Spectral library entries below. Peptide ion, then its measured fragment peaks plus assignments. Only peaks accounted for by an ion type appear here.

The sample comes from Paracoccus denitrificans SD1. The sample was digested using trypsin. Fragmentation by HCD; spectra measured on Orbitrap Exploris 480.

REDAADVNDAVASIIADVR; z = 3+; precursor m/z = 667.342
  844.489 ... 100 <y8>
  658.279 ... 71 <b6>
  274.187 ... 67 <y2>
  1057.452 ... 60 <b10>
  773.452 ... 56 <y7>
  493.712 ... 53 <b9^2>
  573.336 ... 52 <y5>
  986.417 ... 37 <b9>
  757.346 ... 36 <b7>
  943.557 ... 30 <y9>
  529.230 ... 27 <b10^2>
  175.119 ... 21 <y1>
  230.077 ... 21 <internal ND>
  686.418 ... 19 <y6>
  460.251 ... 16 <y4>
  543.252 ... 15 <b5>
  1296.585 ... 15 <b13-H2O>
  389.214 ... 12 <y3>
  199.180 ... 11 <internal II-CO>
  379.176 ... 11 <b7^2>
  871.385 ... 9 <b8>
  578.764 ... 9 <b11^2>
  1156.521 ... 9 <b11>
  227.175 ... 9 <internal II>
  436.200 ... 8 <b8^2>
  329.145 ... 7 <internal DVN>
  485.201 ... 6 <b9-NH3^2>
  214.119 ... 6 <internal VN>
  171.113 ... 5 <internal AV>
Reliability: 99%

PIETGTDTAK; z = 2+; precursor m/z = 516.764
  183.149 ... 100 <a2>
  86.097 ... 74 <L/I immonium>
  822.384 ... 49 <y8>
  201.123 ... 40 <y2-NH3>
  129.103 ... 35 <y1-H2O>
  211.145 ... 30 <b2>
  84.081 ... 27 <K-NH3 immonium>
  804.367 ... 21 <y8-H2O>
  935.469 ... 18 <y9>
  84.045 ... 17 <E-H2O immonium>
  147.113 ... 15 <y1>
  74.061 ... 8 <T immonium>
  319.199 ... 8 <y3>
  693.340 ... 8 <y7>
  102.056 ... 8 <E immonium>
  592.299 ... 8 <y6>
  130.087 ... 6 <y1-NH3>
  340.187 ... 6 <b3>
  218.151 ... 4 <y2>
Reliability: 99%

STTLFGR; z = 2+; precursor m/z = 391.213
  593.340 ... 100 <y5>
  379.209 ... 92 <y3>
  492.293 ... 60 <y4>
  161.092 ... 58 <a2>
  189.087 ... 40 <b2>
  187.144 ... 29 <internal TL-CO>
  74.061 ... 25 <T immonium>
  272.124 ... 23 <b3-H2O>
  60.045 ... 20 <a1>
  171.076 ... 20 <b2-H2O>
  120.081 ... 17 <F immonium>
  232.141 ... 17 <y2>
  86.097 ... 17 <L/I immonium>
  175.120 ... 16 <y1>
  215.139 ... 11 <internal TL>
  382.208 ... 9 <parent-H2O^2>
  246.650 ... 8 <y4^2>
  362.181 ... 8 <y3-NH3>
  197.129 ... 7 <internal TL-H2O>
  288.169 ... 7 <y5-H2O^2>
  215.114 ... 5 <y2-NH3>
  158.092 ... 4 <y1-NH3>
  185.092 ... 4 <internal TT-H2O>
  290.135 ... 3 <b3>
  575.327 ... 3 <y5-H2O>
  576.318 ... 3 <y5-NH3>
  175.107 ... 3 <internal TT-CO>
  203.103 ... 3 <internal TT>
  112.087 ... 3 <R-NH3 immonium>
  297.174 ... 2 <y5^2>
Reliability: 99%

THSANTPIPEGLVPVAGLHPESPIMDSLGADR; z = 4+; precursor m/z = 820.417
  981.491 ... 100 <y19^2>
  822.409 ... 54 <b8>
  1387.649 ... 39 <y13>
  284.124 ... 25 <internal PEG>
  575.327 ... 23 <internal PVAGLH>
  612.270 ... 23 <b6>
  397.208 ... 16 <internal IPEG>
  1229.133 ... 16 <y24^2>
  496.276 ... 16 <internal PEGLV>
  1218.612 ... 15 <b12>
  1105.528 ... 13 <b11>
  618.320 ... 13 <y6>
  227.103 ... 13 <internal PE>
  804.401 ... 13 <b8-H2O>
  594.255 ... 12 <b6-H2O>
  1116.075 ... 12 <y22^2>
  553.270 ... 10 <b11^2>
  883.434 ... 9 <y17^2>
  609.807 ... 8 <b12^2>
  1317.673 ... 8 <b13>
  1031.027 ... 8 <y20^2>
  1524.713 ... 7 <y14>
  762.863 ... 7 <y14^2>
  511.230 ... 7 <b5>
  346.162 ... 4 <b7-H2O^2>
  239.114 ... 4 <b2>
  418.203 ... 4 <y4>
  805.388 ... 4 <b8-NH3>
  847.907 ... 4 <y16^2>
  1161.557 ... 4 <y11>
  1180.609 ... 3 <y23^2>
  306.642 ... 3 <b6^2>
  1074.530 ... 3 <y10>
  438.270 ... 3 <internal PVAGL>
  864.393 ... 3 <y8>
  733.347 ... 3 <y7>
Reliability: 99%

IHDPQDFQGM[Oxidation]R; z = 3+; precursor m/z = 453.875
  120.081 ... 100 <F immonium>
  366.177 ... 49 <b3>
  379.175 ... 39 <y3>
  315.177 ... 31 <y3-CH4SO>
  443.237 ... 28 <y4-CH4SO>
  507.233 ... 26 <y4>
  706.316 ... 25 <b6>
  175.119 ... 22 <y1>
  251.150 ... 19 <b2>
  101.072 ... 18 <Q immonium>
  110.071 ... 15 <H immonium>
  705.329 ... 10 <y6-CH4SO>
  456.173 ... 10 <internal DPQD>
  591.293 ... 9 <b5>
  590.304 ... 9 <y5-CH4SO>
  253.093 ... 8 <internal HD>
  490.208 ... 8 <y4-NH3>
  353.662 ... 7 <b6^2>
  158.092 ... 4 <y1-NH3>
  327.656 ... 3 <y5^2>
  341.146 ... 3 <internal DPQ>
  226.118 ... 3 <internal PQ>
Reliability: 99%